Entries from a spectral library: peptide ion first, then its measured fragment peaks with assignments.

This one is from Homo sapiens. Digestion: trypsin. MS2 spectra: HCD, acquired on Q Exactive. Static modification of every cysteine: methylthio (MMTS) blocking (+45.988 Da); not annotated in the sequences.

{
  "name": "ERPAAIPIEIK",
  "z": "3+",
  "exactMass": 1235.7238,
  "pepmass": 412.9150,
  "mz": [86.097, 129.102, 130.086, 136.075, 147.112, 183.149, 186.123, 197.127, 211.143, 215.138, 242.186, 243.132, 260.196, 269.122, 286.150, 300.191, 340.185, 371.227, 389.237, 425.278, 426.241, 453.268, 454.235, 455.245, 497.281, 502.322, 507.265, 525.276, 599.374, 610.363, 638.362, 820.169, 1236.164],
  "intensity": [626, 110, 67, 27, 151, 294, 20, 20, 227, 18, 18, 69, 169, 96, 114, 187, 396, 151, 98, 18, 52, 78, 99, 19, 532, 95, 19, 999, 414, 193, 129, 20, 22],
  "assignment": ["imm. L/I", "y1-H2O", "y1-NH3", "", "y1", "internal-IP-CO", "", "", "internal-IP", "internal-IE-CO", "y2-H2O", "internal-IE", "y2", "b2-NH3", "b2", "y5^2", "internal-PIE", "y3-H2O", "y3", "", "a4", "internal-IPIE", "b4", "", "a5", "y4", "b5-H2O", "b5", "y5", "a6", "b6", "", ""]
}
Probability: 99%